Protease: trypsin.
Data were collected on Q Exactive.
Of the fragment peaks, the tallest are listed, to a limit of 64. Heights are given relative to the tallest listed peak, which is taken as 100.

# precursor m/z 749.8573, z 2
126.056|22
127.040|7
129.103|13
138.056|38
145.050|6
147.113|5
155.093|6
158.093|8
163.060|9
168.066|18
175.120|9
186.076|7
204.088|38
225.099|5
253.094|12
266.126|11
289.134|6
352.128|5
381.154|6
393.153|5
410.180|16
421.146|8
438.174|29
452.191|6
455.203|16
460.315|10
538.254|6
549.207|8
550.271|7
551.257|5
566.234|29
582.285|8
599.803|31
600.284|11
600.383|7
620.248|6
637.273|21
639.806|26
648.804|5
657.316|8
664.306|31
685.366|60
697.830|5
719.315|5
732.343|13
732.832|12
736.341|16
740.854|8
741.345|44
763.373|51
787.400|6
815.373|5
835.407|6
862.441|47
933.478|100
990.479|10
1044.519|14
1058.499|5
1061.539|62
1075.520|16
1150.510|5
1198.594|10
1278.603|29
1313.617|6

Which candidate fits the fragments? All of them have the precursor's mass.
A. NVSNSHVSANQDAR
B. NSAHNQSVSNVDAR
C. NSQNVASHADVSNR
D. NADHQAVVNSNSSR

D fits best. Matched ions (b and y): 1 for A, 2 for B, 1 for C and 15 for D.

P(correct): 0.99
Annotation:
158.093  a2
175.120  y1
225.099  int DH-CO
253.094  int DH
266.126  int HQ
381.154  int DHQ
410.180  a4
421.146  b4-NH3
438.174  b4
452.191  int ADHQ
549.207  b5-NH3
566.234  b5
599.803  y11++
620.248  b6-NH3
637.273  b6
648.804  y12-NH3++
657.316  y12++
664.306  y6
719.315  b7-NH3
736.341  b7
740.854  prec-H2O++
741.345  prec-NH3++
763.373  y7
835.407  b8
862.441  y8
933.478  y9
1044.519  y10-NH3
1061.539  y10
1198.594  y11
1313.617  y12